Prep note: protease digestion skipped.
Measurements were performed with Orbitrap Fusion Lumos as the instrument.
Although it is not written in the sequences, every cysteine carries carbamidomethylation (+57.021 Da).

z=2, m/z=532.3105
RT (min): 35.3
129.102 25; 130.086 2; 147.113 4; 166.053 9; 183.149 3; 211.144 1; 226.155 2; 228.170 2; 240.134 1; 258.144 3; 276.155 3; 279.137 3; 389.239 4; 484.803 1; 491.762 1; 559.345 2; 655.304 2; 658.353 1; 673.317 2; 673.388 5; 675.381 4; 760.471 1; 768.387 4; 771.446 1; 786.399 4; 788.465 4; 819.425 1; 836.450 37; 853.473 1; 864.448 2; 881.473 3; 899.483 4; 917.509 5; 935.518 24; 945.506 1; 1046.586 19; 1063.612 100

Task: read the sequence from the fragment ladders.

A neutral mass of 1062.606 Da follows from the precursor at m/z 532.3105 with charge 2+.

Here is the y series, read from the C-terminus and starting from water plus a proton (19.018):
y1 147.113: +128.095 = K
y2 276.155: +129.042 = E
y3 389.239: +113.084 = L/I
y5 559.345: +170.106 = possibly A + V, or G + L/I
y6 673.388: +114.043 = N
y7 836.450: +163.062 = Y
y8 935.518: +99.068 = V
Between the last y ion and the whole peptide (MH+): 128.10 = K

In the b series, reading runs from the N-terminus and begins at a proton (1.007):
b2 228.170: +227.163 = possibly K + V
b? 675.381: +447.211 = residues left unassigned
b? 788.465: +113.084 = L/I
b? 917.509: +129.044 = E
Final b -> MH+ less water: 128.09 = K

Result: KVYN[170.106]LEK, incomplete where a mass is shown. L stands for leucine or isoleucine, which have the same mass.

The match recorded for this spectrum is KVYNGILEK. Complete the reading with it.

170.106: GI, 170.106 by calculation
The whole peptide comes to 1062.607 Da, against 1062.606 measured.

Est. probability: 0.99
Peak assignments: {"129.10": "y1-18", "130.09": "y1-17", "147.11": "y1", "211.14": "b2-17", "228.17": "b2", "258.14": "y2-18", "276.16": "y2", "389.24": "y3", "559.35": "y5", "658.35": "b6-17", "673.39": "y6", "675.38": "b6", "760.47": "a7", "771.45": "b7-17", "788.47": "b7", "819.43": "y7-17", "836.45": "y7", "917.51": "b8", "935.52": "y8", "1063.61": "p"}